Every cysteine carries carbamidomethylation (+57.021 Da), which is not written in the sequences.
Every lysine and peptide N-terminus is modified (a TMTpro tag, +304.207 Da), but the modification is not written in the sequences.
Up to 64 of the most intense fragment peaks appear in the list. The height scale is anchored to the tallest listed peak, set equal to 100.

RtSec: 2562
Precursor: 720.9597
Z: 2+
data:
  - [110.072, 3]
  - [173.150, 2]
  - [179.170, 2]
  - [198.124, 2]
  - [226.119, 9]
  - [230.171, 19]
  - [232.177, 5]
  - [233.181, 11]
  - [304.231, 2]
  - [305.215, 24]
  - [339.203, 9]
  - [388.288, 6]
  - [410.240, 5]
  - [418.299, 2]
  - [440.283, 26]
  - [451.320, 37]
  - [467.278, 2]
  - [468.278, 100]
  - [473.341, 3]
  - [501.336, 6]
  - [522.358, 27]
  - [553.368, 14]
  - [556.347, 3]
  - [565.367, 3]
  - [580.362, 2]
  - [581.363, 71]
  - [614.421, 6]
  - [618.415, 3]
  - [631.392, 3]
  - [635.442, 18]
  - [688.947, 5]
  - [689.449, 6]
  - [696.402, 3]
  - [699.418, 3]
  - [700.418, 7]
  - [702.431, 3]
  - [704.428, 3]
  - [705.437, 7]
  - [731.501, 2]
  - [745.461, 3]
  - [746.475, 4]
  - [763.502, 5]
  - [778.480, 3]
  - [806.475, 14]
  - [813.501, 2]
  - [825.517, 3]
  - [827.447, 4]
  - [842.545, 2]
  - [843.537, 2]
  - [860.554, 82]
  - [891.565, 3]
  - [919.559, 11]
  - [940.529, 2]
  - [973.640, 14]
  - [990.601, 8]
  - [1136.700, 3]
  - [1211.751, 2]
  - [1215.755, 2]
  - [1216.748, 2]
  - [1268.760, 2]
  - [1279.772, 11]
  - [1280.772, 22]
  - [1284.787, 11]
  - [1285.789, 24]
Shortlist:
* YIPQLAK (confidence 0.70)
* YLPQLAK (confidence 0.30)
I/L variants: identical fragment masses.
Measured neutral mass: 1439.905 Da
Labelled peaks, assuming the first: internal PQ-28 at 198.124, internal PQ at 226.119, tag ion at 305.215, internal IPQ at 339.203, internal PQLA at 410.240, a1 at 440.283, y1 at 451.320, b1 at 468.278, y2 at 522.358, a2 at 553.368, b2 at 581.363, y3-17 at 618.415, y3 at 635.442, y4-17 at 746.475, y4 at 763.502, a4 at 778.480, b4 at 806.475, y5 at 860.554, a5 at 891.565, b5 at 919.559, y6 at 973.640, b6 at 990.601

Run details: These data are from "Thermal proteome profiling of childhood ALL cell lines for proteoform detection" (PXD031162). The sample material stems from Homo sapiens. Experimental condition: material: cells; health: childhood B cell precursor acute lymphoblastic leukemia; extract: soluble protein after heat treatment; fraction: 57. Proteolysis: trypsin. Fragment spectra were generated by HCD and measured on Q Exactive HF.